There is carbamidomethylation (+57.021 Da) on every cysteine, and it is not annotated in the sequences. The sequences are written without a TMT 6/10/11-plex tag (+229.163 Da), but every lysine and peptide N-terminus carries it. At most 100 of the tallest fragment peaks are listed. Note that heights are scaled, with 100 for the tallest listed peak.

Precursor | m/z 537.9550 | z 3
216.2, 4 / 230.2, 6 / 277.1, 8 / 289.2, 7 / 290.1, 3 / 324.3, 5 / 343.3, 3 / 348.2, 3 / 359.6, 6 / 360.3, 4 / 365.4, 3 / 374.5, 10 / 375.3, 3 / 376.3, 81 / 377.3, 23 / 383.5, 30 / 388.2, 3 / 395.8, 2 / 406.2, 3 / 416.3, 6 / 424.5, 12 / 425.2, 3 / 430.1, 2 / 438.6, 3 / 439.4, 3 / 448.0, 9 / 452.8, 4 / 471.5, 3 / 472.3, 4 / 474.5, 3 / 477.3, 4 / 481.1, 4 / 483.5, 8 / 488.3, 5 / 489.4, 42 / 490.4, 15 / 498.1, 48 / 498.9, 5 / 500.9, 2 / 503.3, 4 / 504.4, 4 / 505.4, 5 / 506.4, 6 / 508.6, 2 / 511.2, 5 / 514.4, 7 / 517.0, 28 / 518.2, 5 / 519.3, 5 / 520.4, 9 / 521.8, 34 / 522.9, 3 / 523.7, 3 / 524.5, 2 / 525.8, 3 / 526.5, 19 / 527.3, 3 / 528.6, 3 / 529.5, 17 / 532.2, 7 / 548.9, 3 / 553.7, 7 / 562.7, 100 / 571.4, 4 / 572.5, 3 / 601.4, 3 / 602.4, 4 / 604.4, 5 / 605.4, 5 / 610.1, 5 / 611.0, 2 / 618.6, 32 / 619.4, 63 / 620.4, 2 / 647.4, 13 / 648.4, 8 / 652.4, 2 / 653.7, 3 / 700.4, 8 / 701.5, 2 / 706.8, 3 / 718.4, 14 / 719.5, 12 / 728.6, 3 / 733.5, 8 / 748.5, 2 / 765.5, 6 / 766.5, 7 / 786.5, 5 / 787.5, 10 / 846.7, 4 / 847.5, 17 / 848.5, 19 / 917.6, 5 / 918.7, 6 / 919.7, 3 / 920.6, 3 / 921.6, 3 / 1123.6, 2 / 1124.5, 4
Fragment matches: {"562.7": "b8++", "376.3": "y1", "498.1": "b7++", "489.4": "y2", "618.6": "y3 or b9++", "383.5": "y4++", "377.3": "y1 13C", "847.5": "b6", "490.4": "y2 13C", "718.4": "b5", "647.4": "b4", "424.5": "b6++", "448.0": "y5++", "765.5": "y4", "519.3": "b3", "1123.6": "b8", "748.5": "y4-NH3"}
Putative IDs:
  ASMQAEM(ox)ELK	0.99
Modifications: oxidation on M7 | Precursor mass error: +1.1 ppm | Matched intensity: 46% | Bonds covered: 7 of 9

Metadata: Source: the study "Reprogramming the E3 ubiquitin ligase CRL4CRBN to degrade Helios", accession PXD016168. This one is from Homo sapiens. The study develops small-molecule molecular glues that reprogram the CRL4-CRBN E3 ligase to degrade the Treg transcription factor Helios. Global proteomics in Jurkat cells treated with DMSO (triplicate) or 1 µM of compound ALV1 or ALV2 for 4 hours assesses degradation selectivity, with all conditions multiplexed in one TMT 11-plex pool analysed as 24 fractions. Sample details: run type: fraction series; strain: Jurkat; material: cells; health: T-cell acute lymphoblastic leukemia cell line; time: 4 hours; tmt channels: vehicle (DMSO) x3, ALV1 1 µM, ALV2 1 µM; fraction: 23. Protease: trypsin. Instrument and fragmentation method: Orbitrap Fusion Lumos, CID. Low-resolution MS/MS; allow 0.5 m/z on fragment masses.